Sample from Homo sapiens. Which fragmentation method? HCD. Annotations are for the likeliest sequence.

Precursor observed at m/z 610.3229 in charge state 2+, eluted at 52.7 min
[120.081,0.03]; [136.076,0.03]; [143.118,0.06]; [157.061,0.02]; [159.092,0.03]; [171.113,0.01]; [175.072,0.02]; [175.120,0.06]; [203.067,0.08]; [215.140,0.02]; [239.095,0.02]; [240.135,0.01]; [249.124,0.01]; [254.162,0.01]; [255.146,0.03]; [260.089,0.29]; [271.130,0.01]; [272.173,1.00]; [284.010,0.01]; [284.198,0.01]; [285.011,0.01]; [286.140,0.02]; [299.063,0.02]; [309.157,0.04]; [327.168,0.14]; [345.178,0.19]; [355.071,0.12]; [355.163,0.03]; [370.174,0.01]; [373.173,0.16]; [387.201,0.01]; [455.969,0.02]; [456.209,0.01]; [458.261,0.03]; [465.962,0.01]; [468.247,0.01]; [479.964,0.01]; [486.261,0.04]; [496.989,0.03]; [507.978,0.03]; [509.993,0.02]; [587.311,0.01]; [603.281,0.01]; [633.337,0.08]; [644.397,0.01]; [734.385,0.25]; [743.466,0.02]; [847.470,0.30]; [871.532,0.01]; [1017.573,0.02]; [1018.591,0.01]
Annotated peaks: 175.120 [y1]; 272.173 [y2]; 387.201 [y3]; 633.337 [y5]; 847.470 [y7]; 1017.573 [y9]; 203.067 [b2]; 260.089 [b3]; 373.173 [b4]; 486.261 [b5]; 587.311 [b6]; 254.162 [y2-H2O]; 255.146 [y2-NH3]; 370.174 [y3-NH3]; 355.163 [b4-H2O]; 468.247 [b5-H2O]; 175.072 [a2]; 345.178 [a4]; 458.261 [a5]; 143.118 [int(GI-CO)]; 171.113 [int(GI)]; 215.140 [int(IT)]; 249.124 [int(TF)]; 284.198 [int(GII)]; 286.140 [int(DGI)]; 120.081 [immonium F]
Interpretation: SDGIITFVDPR, probability 0.99
Theoretical neutral mass: 1218.6245 Da; Source protein: Aryl hydrocarbon receptor nuclear translocator 2 (ARNT2, Q9HBZ2); Location: 343-353; Observed mass: 1218.631 Da